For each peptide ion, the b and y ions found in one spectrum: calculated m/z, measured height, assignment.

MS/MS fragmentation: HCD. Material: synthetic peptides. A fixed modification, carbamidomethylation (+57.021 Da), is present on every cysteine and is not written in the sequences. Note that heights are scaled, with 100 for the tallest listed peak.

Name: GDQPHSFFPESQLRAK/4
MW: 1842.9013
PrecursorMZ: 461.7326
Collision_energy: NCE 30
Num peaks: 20
147.113 22 y1+
173.056 27 b2+
301.114 2 b3+
310.179 14 y8+++
351.716 14 y6++
374.251 6 y3+
416.238 5 y7++
464.764 100 y8++
482.921 14 y12+++
515.272 16 y13+++
538.298 15 y9++
596.301 2 y15+++
615.394 14 y5+
655.349 12 y11++
702.426 58 y6+
723.878 12 y12++
769.326 3 b7+
772.404 3 y13++
831.468 24 y7+
928.521 21 y8+

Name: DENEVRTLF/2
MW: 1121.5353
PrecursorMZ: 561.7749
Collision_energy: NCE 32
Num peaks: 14
166.086 54 y1+
245.077 51 b2+
279.170 7 y2+
359.120 14 b3+
372.170 4 b6++
422.693 3 b7++
488.162 13 b4+
536.319 44 y4+
635.388 77 y5+
743.332 11 b6+
764.430 40 y6+
844.380 28 b7+
878.473 100 y7+
957.464 20 b8+

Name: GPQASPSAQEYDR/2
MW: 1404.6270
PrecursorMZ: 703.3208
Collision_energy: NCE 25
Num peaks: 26
155.081 4 b2+
175.119 3 y1+
283.140 11 b3+
290.146 2 y2+
354.177 18 b4+
441.209 35 b5+
453.209 3 y3+
483.220 3 y8++
526.736 1 y9++
538.262 1 b6+
582.252 3 y4+
625.294 1 b7+
626.284 3 y11++
674.810 5 y12++
696.331 1 b8+
710.310 4 y5+
781.348 2 y6+
824.390 1 b9+
868.380 3 y7+
953.432 1 b10+
965.432 100 y8+
1052.464 41 y9+
1116.496 1 b11+
1123.501 25 y10+
1231.523 1 b12+
1251.560 6 y11+

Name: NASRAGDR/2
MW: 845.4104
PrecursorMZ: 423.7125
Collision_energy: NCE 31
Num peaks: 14
175.119 100 y1+
186.087 21 b2+
273.119 5 b3+
279.143 2 b6++
287.656 2 y5++
331.172 7 y6++
347.167 14 y3+
366.691 7 y7++
418.204 37 y4+
429.220 7 b4+
500.258 2 b5+
557.279 16 b6+
574.306 4 y5+
672.306 84 b7+

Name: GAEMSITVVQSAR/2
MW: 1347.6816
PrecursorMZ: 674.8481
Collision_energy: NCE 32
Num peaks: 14
129.066 20 b2+
175.119 7 y1+
246.156 3 y2+
258.108 34 b3+
333.188 6 y3+
461.247 10 y4+
560.315 39 y5+
646.337 2 y12++
659.383 27 y6+
760.431 100 y7+
873.515 39 y8+
960.547 70 y9+
1091.588 24 y10+
1174.577 2 b12+